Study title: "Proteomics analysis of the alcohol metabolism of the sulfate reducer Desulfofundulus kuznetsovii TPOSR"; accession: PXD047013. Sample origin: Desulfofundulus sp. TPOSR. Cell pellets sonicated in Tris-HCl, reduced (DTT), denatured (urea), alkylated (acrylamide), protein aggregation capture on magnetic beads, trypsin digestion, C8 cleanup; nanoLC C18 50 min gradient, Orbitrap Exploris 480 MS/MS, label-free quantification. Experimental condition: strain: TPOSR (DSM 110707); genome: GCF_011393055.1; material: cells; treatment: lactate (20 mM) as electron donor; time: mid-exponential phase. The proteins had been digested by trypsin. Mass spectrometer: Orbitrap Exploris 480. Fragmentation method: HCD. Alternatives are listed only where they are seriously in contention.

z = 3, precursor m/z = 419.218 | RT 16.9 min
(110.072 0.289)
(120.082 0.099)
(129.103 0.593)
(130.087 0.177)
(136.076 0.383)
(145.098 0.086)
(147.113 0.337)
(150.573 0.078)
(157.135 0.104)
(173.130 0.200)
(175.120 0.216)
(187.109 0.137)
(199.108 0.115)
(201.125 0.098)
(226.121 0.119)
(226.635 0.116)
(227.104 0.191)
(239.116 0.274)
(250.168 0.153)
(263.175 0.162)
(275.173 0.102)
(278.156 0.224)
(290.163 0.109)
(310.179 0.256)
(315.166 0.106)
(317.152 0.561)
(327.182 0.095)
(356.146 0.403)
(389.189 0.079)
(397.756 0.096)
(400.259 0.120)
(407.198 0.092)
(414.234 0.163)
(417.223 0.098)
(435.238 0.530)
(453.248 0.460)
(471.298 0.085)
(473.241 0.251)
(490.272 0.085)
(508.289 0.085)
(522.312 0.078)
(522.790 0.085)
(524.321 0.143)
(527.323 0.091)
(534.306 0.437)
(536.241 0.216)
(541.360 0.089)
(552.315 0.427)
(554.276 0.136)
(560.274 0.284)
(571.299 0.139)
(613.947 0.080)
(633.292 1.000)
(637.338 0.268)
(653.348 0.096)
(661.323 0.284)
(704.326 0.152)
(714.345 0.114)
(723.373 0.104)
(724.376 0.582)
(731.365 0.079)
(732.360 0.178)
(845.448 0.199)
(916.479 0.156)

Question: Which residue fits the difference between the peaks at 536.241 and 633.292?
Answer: Difference 97.051, in line with proline (P) (residue mass 97.053).

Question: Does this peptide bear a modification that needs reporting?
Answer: Negative.

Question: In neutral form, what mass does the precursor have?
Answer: The calculation (m/z − 1.00728) × 3 returns 1254.632 Da.

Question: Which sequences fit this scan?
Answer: HTLTVAPEEMK (0.99)

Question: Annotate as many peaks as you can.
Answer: immonium H 110.072 | y1-H2O+ 129.103 | y1-NH3+ 130.087 | y1+ 147.113 | b2+ 239.116 | y2+ 278.156 | y5++ 317.152 | int(PEE) 356.146 | y3-H2O+ 389.189 | y3+ 407.198 | b4-H2O+ 435.238 | b4+ 453.248 | a5+ 524.321 | b5-H2O+ 534.306 | y4+ 536.241 | b5+ 552.315 | y5+ 633.292 | y6+ 704.326

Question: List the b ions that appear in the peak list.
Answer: b2, b4 and b5.

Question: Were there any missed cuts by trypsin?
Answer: Missed sites: 0.

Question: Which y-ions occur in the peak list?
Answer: y1, y2, y3, y4, y5 and y6.

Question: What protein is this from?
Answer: Threonine synthase (SAMN02745219_00187, A0A1M6ALV0, Desulfofundulus thermosubterraneus), residues 480 to 490.